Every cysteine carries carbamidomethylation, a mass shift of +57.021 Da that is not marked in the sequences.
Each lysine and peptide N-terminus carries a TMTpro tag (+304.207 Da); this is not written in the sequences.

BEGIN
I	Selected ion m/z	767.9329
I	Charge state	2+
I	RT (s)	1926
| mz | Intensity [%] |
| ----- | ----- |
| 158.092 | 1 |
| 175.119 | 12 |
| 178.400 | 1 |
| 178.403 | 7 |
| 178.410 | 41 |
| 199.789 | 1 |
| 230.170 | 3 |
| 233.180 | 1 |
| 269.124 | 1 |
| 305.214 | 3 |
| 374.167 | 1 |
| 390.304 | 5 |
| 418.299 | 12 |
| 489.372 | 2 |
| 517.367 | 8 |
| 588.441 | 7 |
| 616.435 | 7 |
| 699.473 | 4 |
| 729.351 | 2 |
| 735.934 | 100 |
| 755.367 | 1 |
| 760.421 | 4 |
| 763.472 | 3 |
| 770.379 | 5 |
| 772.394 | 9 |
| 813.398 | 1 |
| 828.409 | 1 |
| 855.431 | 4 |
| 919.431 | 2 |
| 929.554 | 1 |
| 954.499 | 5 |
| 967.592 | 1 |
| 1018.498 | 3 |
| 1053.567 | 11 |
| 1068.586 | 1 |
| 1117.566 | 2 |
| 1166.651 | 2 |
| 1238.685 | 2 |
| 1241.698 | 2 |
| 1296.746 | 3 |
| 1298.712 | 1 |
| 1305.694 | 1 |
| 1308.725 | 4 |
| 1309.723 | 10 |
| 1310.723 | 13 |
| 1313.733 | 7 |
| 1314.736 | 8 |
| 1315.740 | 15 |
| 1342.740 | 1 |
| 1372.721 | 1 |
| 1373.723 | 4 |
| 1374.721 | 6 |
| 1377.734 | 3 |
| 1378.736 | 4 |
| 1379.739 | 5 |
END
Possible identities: {"IVVM(ox)PGGGITDR": "strong, 90%"}
Modified residues: oxidation on M4 | Chemical formula: C60[13C]7H116N16[15N]2O20S | Monoisotopic mass: 1533.8510 Da | Error: +0.2 ppm | Bond coverage: 5 of 11 | From protein: Copper homeostasis protein cutC homolog (CUTC, Q9NTM9) | Location: 196-207 | Taxon: Homo sapiens | Observed mass: 1533.851 Da | Order not fixed by the main ion series: P5-D11
Explained peaks:
175.12  y1
772.39  y8
919.43  y9
1018.50  y10
1117.57  y11
418.30  b1
517.37  b2
616.44  b3
763.47  b4
158.09  y1-NH3
374.17  y3-NH3
755.37  y8-NH3
855.43  y9-CH4SO
954.50  y10-CH4SO
1053.57  y11-CH4SO
699.47  b4-CH4SO
967.59  b8-CH4SO
1296.75  b11-CH4SO
1342.74  b11-H2O
390.30  a1
489.37  a2
588.44  a3
735.93  parent-CH4SO^2
269.12  internal-PGGG
305.21  cleaved tag

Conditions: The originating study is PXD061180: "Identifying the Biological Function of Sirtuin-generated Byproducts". Derived from Homo sapiens. Experimental condition: strain: HCT116; material: cell lysate; extract: soluble fraction after 48-58 °C heat gradient; multiplexed treatments: water control, O-acetyl-ADP-ribose, ADP-ribose, nicotinamide, NAD, AMP (1 mM each). Digested with trypsin. Run on Orbitrap Fusion Lumos, fragmented with HCD.